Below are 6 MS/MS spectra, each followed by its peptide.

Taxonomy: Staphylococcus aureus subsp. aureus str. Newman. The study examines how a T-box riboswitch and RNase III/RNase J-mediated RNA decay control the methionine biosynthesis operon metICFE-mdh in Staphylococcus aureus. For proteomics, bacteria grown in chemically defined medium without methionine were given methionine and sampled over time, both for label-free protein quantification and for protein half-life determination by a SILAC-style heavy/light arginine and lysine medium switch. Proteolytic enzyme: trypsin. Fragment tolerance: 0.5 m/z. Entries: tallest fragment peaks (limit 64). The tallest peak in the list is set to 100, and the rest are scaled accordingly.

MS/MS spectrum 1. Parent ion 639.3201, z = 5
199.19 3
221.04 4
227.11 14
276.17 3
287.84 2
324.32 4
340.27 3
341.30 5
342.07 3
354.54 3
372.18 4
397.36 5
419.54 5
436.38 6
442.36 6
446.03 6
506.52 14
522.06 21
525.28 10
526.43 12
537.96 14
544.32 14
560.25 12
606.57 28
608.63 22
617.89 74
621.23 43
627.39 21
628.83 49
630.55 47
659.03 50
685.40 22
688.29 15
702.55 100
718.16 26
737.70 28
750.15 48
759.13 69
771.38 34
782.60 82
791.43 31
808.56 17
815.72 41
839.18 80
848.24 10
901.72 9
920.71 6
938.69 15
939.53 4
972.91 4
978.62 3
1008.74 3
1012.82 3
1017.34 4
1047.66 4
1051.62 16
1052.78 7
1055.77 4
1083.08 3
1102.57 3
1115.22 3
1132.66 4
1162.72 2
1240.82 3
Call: NNGGGHLNHSLFWELLSPNSEEKGTVVEK (confidence 90%)
Peak identities: 276.17 = y2+ | 506.52 = y14+++ | 522.06 = b14+++ | 544.32 = y15+++ or y10-H2O++ | 659.03 = y12++ or b18+++ | 702.55 = y13++ | 718.16 = b13++ | 759.13 = y14++ | 782.60 = b14++ | 815.72 = y15++ | 839.18 = b15++ | 972.91 = y17++ | 978.62 = b18-H2O++

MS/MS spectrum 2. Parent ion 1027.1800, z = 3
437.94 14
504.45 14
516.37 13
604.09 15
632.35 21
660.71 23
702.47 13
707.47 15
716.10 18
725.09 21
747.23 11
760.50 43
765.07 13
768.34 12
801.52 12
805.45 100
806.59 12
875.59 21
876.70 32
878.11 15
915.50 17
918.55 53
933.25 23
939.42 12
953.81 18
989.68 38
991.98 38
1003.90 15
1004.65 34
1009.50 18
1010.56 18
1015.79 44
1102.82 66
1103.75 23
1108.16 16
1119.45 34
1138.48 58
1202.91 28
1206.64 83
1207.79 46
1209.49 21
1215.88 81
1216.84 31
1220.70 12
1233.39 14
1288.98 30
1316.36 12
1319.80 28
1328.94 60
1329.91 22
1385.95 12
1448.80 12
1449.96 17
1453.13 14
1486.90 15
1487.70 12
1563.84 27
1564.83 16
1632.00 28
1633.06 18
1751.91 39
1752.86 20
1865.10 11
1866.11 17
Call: YRELQDIIAILGMDELSDEDKQTVER (confidence 99%)
Peak identities: 504.45 = y4+ | 516.37 = b8++ or y13-H2O+++ | 604.09 = y10++ | 632.35 = y5+ | 725.09 = y12++ | 760.50 = y6+ | 805.45 = b6+ | 806.59 = b6+ isotope | 875.59 = y7+ | 876.70 = y15++ | 878.11 = y23+++ | 918.55 = b7+ | 933.25 = y16++ | 989.68 = y17++ | 1004.65 = y8+ | 1102.82 = b9+ or b19++ | 1138.48 = y20++ | 1206.64 = y10+ | 1207.79 = y10+ isotope | 1215.88 = b10+ | 1216.84 = b10+ isotope | 1288.98 = b22++ | 1316.36 = y23++ | 1319.80 = y11+ | 1328.94 = b11+ | 1329.91 = b11+ isotope | 1385.95 = b12+ | 1448.80 = y12+ | 1449.96 = y25-H2O++ | 1563.84 = y13+ | 1564.83 = y13+ isotope | 1632.00 = b14+ | 1633.06 = b14+ isotope | 1751.91 = y15+ | 1752.86 = y15+ isotope | 1865.10 = y16+

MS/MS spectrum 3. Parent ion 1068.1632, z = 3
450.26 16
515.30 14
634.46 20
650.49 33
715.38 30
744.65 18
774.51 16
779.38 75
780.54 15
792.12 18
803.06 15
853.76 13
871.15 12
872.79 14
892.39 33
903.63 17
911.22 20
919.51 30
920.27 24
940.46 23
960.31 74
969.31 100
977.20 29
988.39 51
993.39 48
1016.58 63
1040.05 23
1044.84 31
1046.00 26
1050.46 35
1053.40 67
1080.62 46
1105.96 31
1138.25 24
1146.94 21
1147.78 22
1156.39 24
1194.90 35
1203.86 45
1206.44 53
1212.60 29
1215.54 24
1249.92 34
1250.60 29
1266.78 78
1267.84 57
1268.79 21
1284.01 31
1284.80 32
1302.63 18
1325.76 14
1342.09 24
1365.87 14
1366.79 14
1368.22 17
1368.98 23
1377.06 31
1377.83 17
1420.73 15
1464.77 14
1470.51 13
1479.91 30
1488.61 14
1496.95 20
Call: NLGIHVASPVFDGANDDDVWSTIEEAGM[Oxidation]AR (confidence 99%)
Peak identities: 450.26 = y4+ | 634.46 = b6+ | 650.49 = y6+ | 774.51 = b8-H2O+ | 779.38 = y7+ | 780.54 = y7+ isotope | 892.39 = y8+ | 919.51 = b18++ | 969.31 = b19++ | 977.20 = y18++ | 993.39 = y9+ | 1080.62 = y10+ | 1105.96 = b21++ | 1156.39 = b22++ | 1206.44 = y22++ | 1212.60 = b23++ | 1249.92 = y23++ | 1250.60 = b12+ | 1266.78 = y11+ | 1267.84 = y11+ isotope | 1325.76 = y25-H2O++ | 1342.09 = b25++ | 1365.87 = y12+ | 1366.79 = y12+ isotope | 1368.22 = b26-H2O++ | 1377.06 = b26++ | 1488.61 = y28++

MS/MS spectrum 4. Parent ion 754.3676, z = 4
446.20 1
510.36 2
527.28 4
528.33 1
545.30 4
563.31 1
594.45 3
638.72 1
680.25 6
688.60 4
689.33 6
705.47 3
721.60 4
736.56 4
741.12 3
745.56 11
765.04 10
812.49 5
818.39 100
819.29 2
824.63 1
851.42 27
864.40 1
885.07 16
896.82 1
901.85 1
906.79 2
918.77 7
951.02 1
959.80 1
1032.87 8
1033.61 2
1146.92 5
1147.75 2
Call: GGFTTVC[Carbamidomethyl]PMPNTRPVPDSVEHFEALQK (confidence 90%)
Peak identities: 545.30 = b6-H2O+ | 594.45 = y10++ | 765.04 = y20+++ | 818.39 = y21+++ | 851.42 = y22+++ | 885.07 = y23+++ | 1032.87 = y18++ | 1146.92 = y20++

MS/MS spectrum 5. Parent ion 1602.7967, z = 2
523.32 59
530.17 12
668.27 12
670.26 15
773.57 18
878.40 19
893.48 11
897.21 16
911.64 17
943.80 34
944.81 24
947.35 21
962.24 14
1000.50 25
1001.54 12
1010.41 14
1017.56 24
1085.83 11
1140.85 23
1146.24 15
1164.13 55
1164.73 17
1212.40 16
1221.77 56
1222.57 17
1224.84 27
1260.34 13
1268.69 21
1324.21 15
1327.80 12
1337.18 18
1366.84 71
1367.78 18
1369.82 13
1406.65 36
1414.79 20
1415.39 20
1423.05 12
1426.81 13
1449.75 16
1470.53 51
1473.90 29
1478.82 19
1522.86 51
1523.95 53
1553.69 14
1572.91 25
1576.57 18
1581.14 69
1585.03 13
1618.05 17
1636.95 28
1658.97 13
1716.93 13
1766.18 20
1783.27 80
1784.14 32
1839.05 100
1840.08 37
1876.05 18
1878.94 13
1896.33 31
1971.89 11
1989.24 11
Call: TFQGVTEDSTNEIFLRPETAQGIFVNYK (confidence 90%)
Peak identities: 523.32 = y4+ | 670.26 = y5+ | 878.40 = b8+ | 1140.85 = y10+ | 1164.13 = y20++ | 1221.77 = y21++ | 1366.84 = y12+ | 1367.78 = y12+ isotope | 1414.79 = y25++ | 1478.82 = y26++ | 1522.86 = y13+ | 1523.95 = y13+ isotope | 1618.05 = y14-H2O+ | 1783.27 = y15+ | 1784.14 = y15+ isotope | 1839.05 = b16+ | 1840.08 = b16+ isotope | 1896.33 = y16+

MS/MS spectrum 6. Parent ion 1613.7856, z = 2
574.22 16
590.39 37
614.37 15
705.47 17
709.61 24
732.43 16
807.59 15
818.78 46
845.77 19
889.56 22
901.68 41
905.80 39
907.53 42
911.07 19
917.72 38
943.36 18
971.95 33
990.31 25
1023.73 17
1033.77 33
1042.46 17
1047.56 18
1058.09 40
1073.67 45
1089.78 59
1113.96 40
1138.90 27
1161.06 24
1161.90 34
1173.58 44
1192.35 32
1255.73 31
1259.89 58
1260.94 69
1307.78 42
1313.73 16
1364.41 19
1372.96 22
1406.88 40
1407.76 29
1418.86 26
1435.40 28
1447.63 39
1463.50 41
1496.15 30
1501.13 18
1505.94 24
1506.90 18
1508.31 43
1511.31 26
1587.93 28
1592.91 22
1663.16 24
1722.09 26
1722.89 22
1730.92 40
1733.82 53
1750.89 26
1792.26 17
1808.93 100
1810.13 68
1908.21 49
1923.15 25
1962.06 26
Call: NVDVDAYEVGQEVSVDTFVAGDVIDVTGVSK (confidence 90%)
Peak identities: 590.39 = y6+ | 614.37 = b6+ | 705.47 = y7+ | 818.78 = y8+ | 889.56 = b8-NH3+ | 917.72 = y9+ | 1089.78 = y11+ | 1259.89 = y13+ | 1406.88 = y14+ | 1407.76 = y14+ isotope | 1418.86 = b13+ | 1505.94 = b14+ | 1506.90 = b14+ isotope | 1587.93 = b15-NH3+ | 1722.09 = y17+ | 1722.89 = y17+ isotope | 1808.93 = y18+ | 1810.13 = y18+ isotope | 1908.21 = y19+